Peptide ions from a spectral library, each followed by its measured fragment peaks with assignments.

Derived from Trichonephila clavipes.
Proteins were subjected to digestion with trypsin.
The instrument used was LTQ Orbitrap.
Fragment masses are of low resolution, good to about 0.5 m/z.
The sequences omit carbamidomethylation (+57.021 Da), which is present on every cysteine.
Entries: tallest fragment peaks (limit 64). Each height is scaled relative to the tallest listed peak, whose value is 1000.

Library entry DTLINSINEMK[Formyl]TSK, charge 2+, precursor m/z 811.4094
> {234.26, 22} [y2]
> {278.07, 20}
> {312.11, 99} [b3-H2O]
> {329.97, 97} [b3]
> {335.17, 150} [y3]
> {363.23, 28}
> {390.92, 23}
> {414.94, 35}
> {442.59, 41}
> {443.21, 177} [b4]
> {459.95, 32}
> {491.40, 143} [y4]
> {511.84, 37}
> {539.33, 18} [b5-H2O]
> {557.12, 94} [b5]
> {609.09, 24}
> {622.36, 151} [y5]
> {626.19, 61} [b6-H2O]
> {638.07, 62}
> {644.34, 62} [b6]
> {646.75, 86} [y11^2]
> {653.30, 26}
> {681.12, 107}
> {694.71, 59}
> {703.42, 80} [y12^2]
> {721.09, 23}
> {722.35, 69}
> {729.48, 18}
> {739.27, 249} [b7-H2O]
> {751.38, 104} [y6]
> {757.26, 142} [b7]
> {780.54, 20}
> {784.53, 43}
> {792.35, 31}
> {793.33, 188}
> {794.06, 271}
> {802.44, 130} [parent-H2O^2]
> {847.30, 38} [y7-H2O]
> {853.35, 27} [b8-H2O]
> {865.32, 525} [y7]
> {871.24, 45} [b8]
> {978.40, 167} [y8]
> {982.43, 25} [b9-H2O]
> {983.48, 55} [b9-NH3]
> {1000.28, 101} [b9]
> {1035.22, 22}
> {1047.46, 30} [y9-H2O]
> {1065.53, 389} [y9]
> {1096.42, 23}
> {1113.31, 76}
> {1131.38, 123} [b10]
> {1161.47, 238} [y10-H2O]
> {1179.57, 1000} [y10]
> {1224.47, 36}
> {1269.49, 153} [b11-H2O]
> {1274.55, 48} [y11-H2O]
> {1286.94, 44}
> {1287.59, 224} [b11]
> {1292.14, 33}
> {1292.76, 105} [y11]
> {1370.41, 80}
> {1388.52, 101} [b12]
> {1457.40, 42}
> {1475.58, 98} [b13]
ID confidence: 0.90